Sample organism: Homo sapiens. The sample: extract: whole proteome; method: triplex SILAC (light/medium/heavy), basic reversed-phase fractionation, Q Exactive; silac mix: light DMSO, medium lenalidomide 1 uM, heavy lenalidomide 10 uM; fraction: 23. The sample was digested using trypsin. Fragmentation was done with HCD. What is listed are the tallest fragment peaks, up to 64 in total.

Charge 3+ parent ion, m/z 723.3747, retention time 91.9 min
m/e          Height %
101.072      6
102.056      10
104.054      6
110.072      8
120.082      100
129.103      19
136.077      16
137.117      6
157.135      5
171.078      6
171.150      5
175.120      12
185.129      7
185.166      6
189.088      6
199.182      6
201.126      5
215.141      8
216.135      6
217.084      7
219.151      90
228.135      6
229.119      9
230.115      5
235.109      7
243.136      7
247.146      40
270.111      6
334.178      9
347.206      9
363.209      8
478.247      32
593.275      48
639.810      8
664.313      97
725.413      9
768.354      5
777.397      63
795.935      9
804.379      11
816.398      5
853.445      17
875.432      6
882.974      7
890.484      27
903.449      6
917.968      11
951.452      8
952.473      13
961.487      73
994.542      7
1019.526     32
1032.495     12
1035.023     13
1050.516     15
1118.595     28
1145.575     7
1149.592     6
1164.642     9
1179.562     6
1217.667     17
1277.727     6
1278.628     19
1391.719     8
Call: VFSEDGTSKVVEILADMTAR
Confidence: 0.99
Mods: none | Formula: C93H154N24O33S | Calculated mass: 2167.0831 Da | Precursor mass error: +8.8 ppm | Taxon: Homo sapiens | Neutral mass: 2167.102 Da | Residues whose order the peaks leave open: G6-K9, T18-A19
Fragment assignments: 120.08 (F immonium); 664.31 (y6); 219.15 (a2); 961.49 (y18^2); 777.40 (y7); 593.28 (y5); 247.15 (b2); 1019.53 (y9); 478.25 (y4); 1118.60 (y10); 890.48 (y8); 1278.63 (b12); 1217.67 (y11); 853.45 (y16^2); 1050.52 (b10); 1035.02 (y19^2); 952.47 (y18-H2O^2); 175.12 (y1); 917.97 (y17^2); 102.06 (E immonium); 334.18 (b3); 795.94 (y15^2); 229.12 (int(VE)); 347.21 (y3); 215.14 (int(EI-CO)); 951.45 (b9); 1391.72 (b13); 185.13 (int(LA)); 243.14 (int(EI)); 235.11 (int(FS)); 217.08 (int(SE)); 1149.59 (b11); 216.14 (int(SK)); 171.08 (int(TS-H2O)); 189.09 (int(TS)); 104.05 (M immonium); 201.13 (int(VE-CO)); 157.14 (int(LA-CO))